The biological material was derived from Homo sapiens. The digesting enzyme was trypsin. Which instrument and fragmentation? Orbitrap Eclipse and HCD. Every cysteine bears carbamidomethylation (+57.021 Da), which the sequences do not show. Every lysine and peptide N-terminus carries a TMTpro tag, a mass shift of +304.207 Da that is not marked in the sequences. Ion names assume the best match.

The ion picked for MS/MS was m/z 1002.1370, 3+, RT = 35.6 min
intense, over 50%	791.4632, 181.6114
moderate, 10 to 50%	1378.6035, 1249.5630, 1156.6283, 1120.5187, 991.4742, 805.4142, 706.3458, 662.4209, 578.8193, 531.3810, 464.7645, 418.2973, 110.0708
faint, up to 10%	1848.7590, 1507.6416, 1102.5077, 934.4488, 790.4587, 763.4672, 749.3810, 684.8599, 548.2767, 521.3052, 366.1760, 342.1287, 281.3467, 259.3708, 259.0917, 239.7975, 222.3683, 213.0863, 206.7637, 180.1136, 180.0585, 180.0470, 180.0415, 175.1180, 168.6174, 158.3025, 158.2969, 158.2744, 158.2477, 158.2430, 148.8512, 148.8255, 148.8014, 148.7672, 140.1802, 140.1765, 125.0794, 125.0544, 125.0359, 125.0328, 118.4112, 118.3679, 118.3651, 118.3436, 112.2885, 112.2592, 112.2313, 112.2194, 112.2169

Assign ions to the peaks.
791.4632 (b4+); 578.8193 (b7++); 464.7645 (b5++); 110.0708 (imm(H)); 418.2973 (b1+); 991.4742 (y10+); 662.4209 (b3+); 805.4142 (y8+); 706.3458 (y7+); 1120.5187 (y11+); 1156.6283 (b7+); 1249.5630 (y12+); 531.3810 (b2+); 1378.6035 (y13+); 1848.7590 (y17+); 1507.6416 (y14+); 684.8599 (b9++); 213.0863 (internal-DP); 548.2767 (y5+); 175.1180 (y1+); 342.1287 (internal-PDE); 259.0917 (internal-EE); 749.3810 (b10++); 366.1760 (internal-HLD); 763.4672 (a4+); 1102.5077 (y11-H2O+); 934.4488 (y9+); 521.3052 (b6++)

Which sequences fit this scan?
LLMEHLDPDEEEEEGEVSASTNAR (99%)

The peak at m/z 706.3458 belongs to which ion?
The annotation at m/z 706.3458 is y7+, which stands for the last 7 residues (SASTNAR), charge 1+.

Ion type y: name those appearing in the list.
y1, y5, y7, y8, y9, y10, y11, y12, y13, y14 and y17.

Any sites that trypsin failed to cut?
None present.